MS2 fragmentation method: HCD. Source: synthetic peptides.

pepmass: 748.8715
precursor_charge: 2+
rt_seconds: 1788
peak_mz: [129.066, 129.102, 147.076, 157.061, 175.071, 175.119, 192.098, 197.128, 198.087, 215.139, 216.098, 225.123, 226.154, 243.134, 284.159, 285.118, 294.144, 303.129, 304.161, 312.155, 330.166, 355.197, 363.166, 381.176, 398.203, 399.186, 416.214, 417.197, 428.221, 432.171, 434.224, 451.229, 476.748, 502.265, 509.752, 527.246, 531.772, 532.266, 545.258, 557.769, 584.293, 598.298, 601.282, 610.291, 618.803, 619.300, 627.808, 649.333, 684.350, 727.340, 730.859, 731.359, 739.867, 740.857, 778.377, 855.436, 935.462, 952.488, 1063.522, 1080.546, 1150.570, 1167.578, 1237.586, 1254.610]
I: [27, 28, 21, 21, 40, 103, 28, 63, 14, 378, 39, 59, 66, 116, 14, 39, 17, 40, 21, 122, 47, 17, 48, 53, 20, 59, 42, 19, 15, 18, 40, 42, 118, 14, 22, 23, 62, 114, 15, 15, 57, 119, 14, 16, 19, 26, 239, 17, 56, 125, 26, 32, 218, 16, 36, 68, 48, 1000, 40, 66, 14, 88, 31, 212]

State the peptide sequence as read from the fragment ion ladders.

The precursor at m/z 748.8715 with charge 2+ has a neutral mass of 1495.728 Da.

y ladder (C-terminus first), start = water + proton (19.018):
y1 175.119: +156.101 = R
y2 304.161: +129.042 = E
y3 451.229: +147.068 = F
y4 598.298: +147.069 = F
y5 727.340: +129.042 = E
y6 855.436: +128.096 = K
y7 952.488: +97.052 = P
y8 1080.546: +128.058 = Q
y9 1167.578: +87.032 = S
y10 1254.610: +87.032 = S
From the last y ion to the intact peptide (MH+): 242.13 = a gap (could be E + L/I, or K + N, in either order)

Start at 1.007 (a proton) and follow the b series from the N-terminus:
b2 243.134: +242.127 = a gap (could be E + L/I, or K + N, in either order)
b3 330.166: +87.032 = S
b4 417.197: +87.031 = S
b5 545.258: +128.061 = Q

So far the sequence reads [242.127]SSQPKEFFER, with masses in place of the unread parts.

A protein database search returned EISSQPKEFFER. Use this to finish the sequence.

242.127: EI, 242.127 by calculation
Peptide mass: 1495.731 Da (calculated).

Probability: 0.99
Fragment matches:
  952.488 y_7
  215.139 a_2
  627.808 y_10++
  739.867 precursor-H2O++
  1254.610 y_10
  727.340 y_5
  312.155 b_3-H2O
  598.298 y_4
  476.748 y_7++
  243.134 b_2
  532.266 y_8-NH3++
  175.119 y_1
  1167.578 y_9
  855.436 y_6
  226.154 int(PK)
  1080.546 y_8
  531.772 y_8-H2O++
  225.123 b_2-H2O
  399.186 b_4-H2O
  584.293 y_9++
  684.350 y_11++
  935.462 y_7-NH3
  330.166 b_3
  451.229 y_3
  416.214 int(ISSQ)
  175.071 int(SS)
  1063.522 y_8-NH3
  303.129 int(SSQ)
  216.098 int(SQ)
  285.118 int(SSQ-H2O)
  778.377 int(PKEFFE)
  1237.586 y_10-NH3
  619.300 y_10-NH3++
  527.246 b_5-H2O
  304.161 y_2
  147.076 int(SS-CO)
  157.061 int(SS-H2O)
  417.197 b_4
  618.803 y_10-H2O++
  355.197 int(PKE)
  649.333 int(PKEFF)
  545.258 b_5
  428.221 y_6++
  198.087 int(SQ-H2O)
  502.265 int(PKEF)